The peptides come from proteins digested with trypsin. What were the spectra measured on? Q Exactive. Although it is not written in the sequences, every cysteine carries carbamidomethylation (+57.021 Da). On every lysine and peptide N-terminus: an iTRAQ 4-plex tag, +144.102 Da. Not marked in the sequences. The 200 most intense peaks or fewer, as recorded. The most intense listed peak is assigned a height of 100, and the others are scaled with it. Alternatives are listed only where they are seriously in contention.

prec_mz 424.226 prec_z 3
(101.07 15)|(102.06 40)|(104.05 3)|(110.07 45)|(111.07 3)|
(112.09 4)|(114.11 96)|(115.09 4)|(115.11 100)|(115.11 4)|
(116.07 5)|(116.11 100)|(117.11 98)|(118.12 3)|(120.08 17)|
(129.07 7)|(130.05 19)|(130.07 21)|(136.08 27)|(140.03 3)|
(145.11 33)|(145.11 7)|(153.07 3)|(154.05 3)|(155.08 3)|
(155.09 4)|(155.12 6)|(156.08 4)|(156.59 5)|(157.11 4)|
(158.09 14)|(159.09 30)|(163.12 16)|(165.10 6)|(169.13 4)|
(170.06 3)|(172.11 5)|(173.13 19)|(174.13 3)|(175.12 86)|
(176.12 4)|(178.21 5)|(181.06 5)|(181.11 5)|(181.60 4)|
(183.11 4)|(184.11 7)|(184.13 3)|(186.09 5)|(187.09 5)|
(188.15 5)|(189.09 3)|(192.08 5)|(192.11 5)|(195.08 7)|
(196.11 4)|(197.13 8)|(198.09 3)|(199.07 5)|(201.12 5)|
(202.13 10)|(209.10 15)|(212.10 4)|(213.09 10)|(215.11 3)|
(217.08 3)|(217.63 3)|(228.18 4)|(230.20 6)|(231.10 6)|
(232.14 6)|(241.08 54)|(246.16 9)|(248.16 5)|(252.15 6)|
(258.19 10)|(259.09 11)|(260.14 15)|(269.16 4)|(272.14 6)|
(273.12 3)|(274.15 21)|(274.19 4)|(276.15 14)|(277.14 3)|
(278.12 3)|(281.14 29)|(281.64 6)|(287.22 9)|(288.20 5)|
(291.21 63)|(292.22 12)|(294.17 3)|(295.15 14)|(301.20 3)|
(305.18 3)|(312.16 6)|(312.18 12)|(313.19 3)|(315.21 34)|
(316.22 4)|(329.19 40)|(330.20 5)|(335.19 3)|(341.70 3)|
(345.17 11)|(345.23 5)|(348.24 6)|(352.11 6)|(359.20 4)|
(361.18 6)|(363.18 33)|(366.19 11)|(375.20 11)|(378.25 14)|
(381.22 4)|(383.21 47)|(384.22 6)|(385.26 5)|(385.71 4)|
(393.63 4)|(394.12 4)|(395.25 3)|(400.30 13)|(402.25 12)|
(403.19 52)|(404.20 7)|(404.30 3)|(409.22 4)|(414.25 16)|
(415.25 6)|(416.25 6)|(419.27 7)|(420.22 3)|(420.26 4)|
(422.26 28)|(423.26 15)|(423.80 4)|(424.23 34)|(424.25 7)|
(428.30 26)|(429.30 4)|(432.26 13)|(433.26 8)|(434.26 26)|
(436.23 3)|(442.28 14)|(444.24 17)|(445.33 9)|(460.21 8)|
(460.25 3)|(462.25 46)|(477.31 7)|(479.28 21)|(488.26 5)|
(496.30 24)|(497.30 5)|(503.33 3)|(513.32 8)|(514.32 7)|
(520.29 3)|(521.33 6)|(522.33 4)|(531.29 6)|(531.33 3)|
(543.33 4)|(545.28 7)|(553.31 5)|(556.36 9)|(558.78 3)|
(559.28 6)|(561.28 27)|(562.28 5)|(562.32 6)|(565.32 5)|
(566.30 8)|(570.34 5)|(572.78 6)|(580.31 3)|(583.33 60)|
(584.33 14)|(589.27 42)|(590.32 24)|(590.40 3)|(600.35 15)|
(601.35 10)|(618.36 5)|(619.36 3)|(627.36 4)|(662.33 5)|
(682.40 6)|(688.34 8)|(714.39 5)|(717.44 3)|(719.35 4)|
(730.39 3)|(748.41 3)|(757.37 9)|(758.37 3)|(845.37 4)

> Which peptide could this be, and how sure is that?
EEWVSLAHR
Estimated confidence: very high, 99%

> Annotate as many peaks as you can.
175.12 (y1 +R), 312.18 (y2 +H), 156.59 (y2^2), 383.21 (y3 +A), 192.11 (y3^2), 496.30 (y4 +L), 583.33 (y5 +S), 682.40 (y6 +V), 341.70 (y6^2), 274.15 (b1 +E), 403.19 (b2 +E), 589.27 (b3 +W), 688.34 (b4 +V), 157.11 (y1-18), 158.09 (y1-17), 294.17 (y2-18), 295.15 (y2-17), 366.19 (y3-17), 479.28 (y4-17), 565.32 (y5-18), 566.30 (y5-17), 757.37 (b5-18), 246.16 (a1), 375.20 (a2), 561.28 (a3), 424.23 (prec^3), 409.22 (int SLAH), 102.06 (imm. E), 110.07 (imm. H), 112.09 (imm. R-17), 159.09 (imm. W), 145.11 (tag ion), 114.11 (tag reporter), 115.11 (tag reporter), 115.11 (tag reporter), 116.11 (tag reporter), 117.11 (tag reporter), 111.07 (imm. H+i), 118.12 (tag reporter+i), 176.12 (y1+i), 384.22 (y3+i), 404.20 (b2+i), 497.30 (y4+i), 562.28 (a3+i), 584.33 (y5+i), 758.37 (b5-18+i)

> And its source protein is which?
Alpha-1,2-mannosyltransferase ALG9 (Alg9, Q8VDI9), residues 556 to 564.

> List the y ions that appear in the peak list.
y1, y2, y3, y4, y5 and y6.

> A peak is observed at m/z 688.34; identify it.
That peak, m/z 688.34, is b4: the first 4 residues (EEWV), charge 1+.

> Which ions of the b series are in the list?
b1, b2, b3 and b4.